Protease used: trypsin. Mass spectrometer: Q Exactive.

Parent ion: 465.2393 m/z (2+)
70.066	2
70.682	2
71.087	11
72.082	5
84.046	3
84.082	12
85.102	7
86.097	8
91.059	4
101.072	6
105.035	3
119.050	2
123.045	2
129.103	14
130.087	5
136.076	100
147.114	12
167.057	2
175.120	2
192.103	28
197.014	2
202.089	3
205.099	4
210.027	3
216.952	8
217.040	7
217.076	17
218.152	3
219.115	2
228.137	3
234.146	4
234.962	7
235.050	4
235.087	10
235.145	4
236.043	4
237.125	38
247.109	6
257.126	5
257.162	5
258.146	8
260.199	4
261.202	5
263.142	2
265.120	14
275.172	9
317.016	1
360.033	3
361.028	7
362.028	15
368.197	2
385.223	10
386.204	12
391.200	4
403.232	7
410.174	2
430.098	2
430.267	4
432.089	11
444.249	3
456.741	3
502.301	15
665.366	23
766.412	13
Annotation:
147.114: y1+ +K
275.172: y2+ +Q
403.232: y3+ +Q
502.301: y4+ +V
665.366: y5+ +Y
766.412: y6+ +T
265.120: b2+ +YT
129.103: y1-H2O+
130.087: y1-NH3+
257.162: y2-H2O+
258.146: y2-NH3+
385.223: y3-H2O+
386.204: y3-NH3+
247.109: b2-H2O+
410.174: b3-H2O+
237.125: a2+
228.137: internal VQ
235.145: internal YV-CO
257.126: internal QQ
263.142: internal YV
391.200: internal YVQ
72.082: immonium V
84.046: immonium Q-NH3
84.082: immonium K-NH3
101.072: immonium Q
136.076: immonium Y
Peptide call: YTYVQQK [very high, 99%]
Modifications: none; Molecular formula: C43H64N10O13; Share of listed intensity explained: 62%; Bonds covered: 6 of 6